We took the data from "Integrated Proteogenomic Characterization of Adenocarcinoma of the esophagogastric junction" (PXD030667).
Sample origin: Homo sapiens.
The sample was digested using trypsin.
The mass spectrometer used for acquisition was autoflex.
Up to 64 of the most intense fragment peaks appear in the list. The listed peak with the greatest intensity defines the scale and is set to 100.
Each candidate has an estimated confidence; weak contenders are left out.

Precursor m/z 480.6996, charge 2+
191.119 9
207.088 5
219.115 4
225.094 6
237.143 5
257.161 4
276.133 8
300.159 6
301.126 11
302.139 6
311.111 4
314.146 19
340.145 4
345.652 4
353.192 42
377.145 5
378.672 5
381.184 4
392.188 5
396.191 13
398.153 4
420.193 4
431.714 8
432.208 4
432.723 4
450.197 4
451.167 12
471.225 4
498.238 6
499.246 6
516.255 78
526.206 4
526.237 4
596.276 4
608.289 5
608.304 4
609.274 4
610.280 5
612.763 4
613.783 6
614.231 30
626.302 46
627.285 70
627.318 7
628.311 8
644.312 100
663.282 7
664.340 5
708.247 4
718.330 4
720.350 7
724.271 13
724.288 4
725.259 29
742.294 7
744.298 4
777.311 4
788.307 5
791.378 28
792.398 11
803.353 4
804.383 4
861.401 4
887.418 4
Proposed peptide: AFQYHS[Phospho]K
Confidence: 99%
PTMs: phosphorylation on S6
Chemical formula: C41H58N11O14P
Mass error: -5.8 ppm
Observed mass: 959.385 Da
Stretches of unproven order: A1-F2, H5-K7
Labelled peaks: y3 at 451.167, y4 at 614.231, y5 at 742.294, b2 at 219.115, y3-H3PO4 at 353.192, y4-H3PO4 at 516.255, y5-H3PO4 at 644.312, y5-H2O at 724.288, y5-NH3 at 725.259, y6-H3PO4 at 791.378, y6-H3PO4++ at 396.191, a2 at 191.119, parent-H3PO4++ at 431.714, int(FQ) at 276.133